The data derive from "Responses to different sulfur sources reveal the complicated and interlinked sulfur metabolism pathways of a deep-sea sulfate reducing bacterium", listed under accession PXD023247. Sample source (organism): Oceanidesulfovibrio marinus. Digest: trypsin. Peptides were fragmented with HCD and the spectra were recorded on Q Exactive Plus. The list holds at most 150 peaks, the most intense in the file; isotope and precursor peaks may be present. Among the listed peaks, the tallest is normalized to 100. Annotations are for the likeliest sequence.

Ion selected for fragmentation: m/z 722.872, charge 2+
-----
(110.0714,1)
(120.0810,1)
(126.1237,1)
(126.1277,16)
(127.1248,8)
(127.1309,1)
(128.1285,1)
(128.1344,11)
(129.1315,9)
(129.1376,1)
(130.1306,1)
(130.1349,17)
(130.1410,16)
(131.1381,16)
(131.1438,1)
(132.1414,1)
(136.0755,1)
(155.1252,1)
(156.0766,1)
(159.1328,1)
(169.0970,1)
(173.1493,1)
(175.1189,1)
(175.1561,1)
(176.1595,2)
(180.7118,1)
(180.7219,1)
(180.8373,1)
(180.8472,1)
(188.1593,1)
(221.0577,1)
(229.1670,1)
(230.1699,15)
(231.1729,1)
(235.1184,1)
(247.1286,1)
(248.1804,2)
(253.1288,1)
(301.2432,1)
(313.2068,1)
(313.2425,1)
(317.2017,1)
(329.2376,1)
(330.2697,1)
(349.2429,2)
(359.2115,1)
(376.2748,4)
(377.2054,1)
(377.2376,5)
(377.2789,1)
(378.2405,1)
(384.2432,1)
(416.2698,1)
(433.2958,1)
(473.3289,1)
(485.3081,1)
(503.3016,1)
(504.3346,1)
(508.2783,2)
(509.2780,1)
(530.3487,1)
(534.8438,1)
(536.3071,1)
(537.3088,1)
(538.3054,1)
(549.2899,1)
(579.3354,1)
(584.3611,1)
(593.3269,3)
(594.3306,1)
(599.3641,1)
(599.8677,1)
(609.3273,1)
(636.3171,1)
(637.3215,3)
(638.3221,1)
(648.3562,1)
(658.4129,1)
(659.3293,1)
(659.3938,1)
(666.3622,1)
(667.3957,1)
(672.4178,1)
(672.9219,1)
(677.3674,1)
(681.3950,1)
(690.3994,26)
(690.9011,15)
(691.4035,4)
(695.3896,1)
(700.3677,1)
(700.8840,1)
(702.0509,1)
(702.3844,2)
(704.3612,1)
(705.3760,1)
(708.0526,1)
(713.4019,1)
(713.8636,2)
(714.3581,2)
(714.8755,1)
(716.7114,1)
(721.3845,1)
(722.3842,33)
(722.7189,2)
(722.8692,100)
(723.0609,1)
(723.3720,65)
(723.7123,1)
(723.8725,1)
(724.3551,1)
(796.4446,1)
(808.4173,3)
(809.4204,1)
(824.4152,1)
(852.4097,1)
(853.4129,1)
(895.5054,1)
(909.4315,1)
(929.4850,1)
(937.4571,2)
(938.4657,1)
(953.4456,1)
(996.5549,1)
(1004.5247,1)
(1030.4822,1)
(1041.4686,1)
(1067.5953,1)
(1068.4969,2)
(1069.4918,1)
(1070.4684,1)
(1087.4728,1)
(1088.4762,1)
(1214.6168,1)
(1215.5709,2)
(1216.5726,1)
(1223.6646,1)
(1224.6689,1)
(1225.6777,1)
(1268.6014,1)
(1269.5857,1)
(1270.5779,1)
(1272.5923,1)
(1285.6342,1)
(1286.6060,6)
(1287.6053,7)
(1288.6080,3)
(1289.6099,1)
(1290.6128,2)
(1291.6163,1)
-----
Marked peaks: 120.0810 [imm F] | 126.1237 [tag reporter] | 126.1277 [tag reporter] | 127.1248 [tag reporter] | 127.1309 [tag reporter] | 128.1285 [tag reporter] | 128.1344 [tag reporter] | 129.1315 [tag reporter] | 129.1376 [tag reporter] | 130.1306 [tag reporter] | 130.1349 [tag reporter] | 130.1410 [tag reporter] | 131.1381 [tag reporter] | 131.1438 [tag reporter] | 132.1414 [tag reporter M+1] | 230.1699 [tag ion] | 231.1729 [tag ion M+1] | 349.2429 [a1] | 376.2748 [y1] | 377.2376 [b1] | 377.2789 [y1 M+1] | 378.2405 [b1 M+1] | 508.2783 [b2] | 509.2780 [b2 M+1] | 536.3071 [y2] | 537.3088 [y2 M+1] | 593.3269 [y3] | 594.3306 [y3 M+1] | 609.3273 [a3] | 637.3215 [b3] | 638.3221 [b3 M+1] | 704.3612 [y4-NH3] | 713.8636 [p-H2O++] | 722.8692 [p++] | 723.3720 [p++ M+1] | 723.8725 [p++ M+2] | 808.4173 [y5] | 809.4204 [y5 M+1] | 824.4152 [a5] | 852.4097 [b5] | 853.4129 [b5 M+1] | 909.4315 [b6] | 937.4571 [y6] | 938.4657 [y6 M+1] | 1068.4969 [y7] | 1069.4918 [y7 M+1]
Assignment: (tmt)-FMESQGC(cam)K(tmt)
Certainty: 0.99
Mods: a TMT 6/10/11-plex tag on the N-terminus, carbamidomethylation on C7 and a TMT 6/10/11-plex tag on K8 | Formula: C56[13C]8H103N13[15N]2O18S2 | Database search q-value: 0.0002 | Neutral mass: 1443.729 Da | Order not fixed by the main ion series: S4-Q5